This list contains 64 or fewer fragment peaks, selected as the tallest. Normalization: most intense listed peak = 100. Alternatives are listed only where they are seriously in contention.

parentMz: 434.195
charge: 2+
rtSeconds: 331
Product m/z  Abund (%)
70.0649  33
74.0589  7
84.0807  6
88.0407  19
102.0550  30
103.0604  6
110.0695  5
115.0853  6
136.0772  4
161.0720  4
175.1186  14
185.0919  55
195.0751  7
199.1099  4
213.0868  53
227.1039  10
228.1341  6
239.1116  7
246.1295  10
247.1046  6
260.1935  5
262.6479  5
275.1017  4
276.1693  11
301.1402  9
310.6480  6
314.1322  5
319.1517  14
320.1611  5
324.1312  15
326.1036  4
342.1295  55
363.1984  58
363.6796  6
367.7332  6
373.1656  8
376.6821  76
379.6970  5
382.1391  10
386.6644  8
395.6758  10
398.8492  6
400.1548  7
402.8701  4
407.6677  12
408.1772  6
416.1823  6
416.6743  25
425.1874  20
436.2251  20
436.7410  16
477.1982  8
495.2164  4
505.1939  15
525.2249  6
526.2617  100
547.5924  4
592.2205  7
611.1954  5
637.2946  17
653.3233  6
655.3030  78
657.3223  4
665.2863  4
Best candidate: DPEYSTR (confident, 99%)
Modified residues: none
Formula: C36H54N10O15
Calculated monoisotopic mass: 866.3770 Da
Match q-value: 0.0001
Taxon: Methylotuvimicrobium alcaliphilum
Measured neutral mass: 866.375 Da
Order not fixed by the main ion series: none
Fragment ions: immonium P = 70.0649, immonium T = 74.0589, a1 = 88.0407, immonium E = 102.0550, immonium Y = 136.0772, y1 = 175.1186, a2 = 185.0919, b2-H2O = 195.0751, b2 = 213.0868, internal PE = 227.1039, y2 = 276.1693, a3 = 314.1322, y5-H2O^2+ = 319.1517, b3 = 342.1295, y3 = 363.1984, y6^2+ = 376.6821, p-H2O^2+ = 425.1874, a4 = 477.1982, b4 = 505.1939, y4 = 526.2617, b5 = 592.2205, y5-H2O = 637.2946, y5 = 655.3030

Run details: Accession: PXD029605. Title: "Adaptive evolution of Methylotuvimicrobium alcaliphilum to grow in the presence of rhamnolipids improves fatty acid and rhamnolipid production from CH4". Source organism: Methylotuvimicrobium alcaliphilum 20Z. Conditions of this sample: material: cells; medium: Pi medium with methane. Proteins were digested with trypsin. Acquired on 6550 iFunnel Q-TOF LC/MS.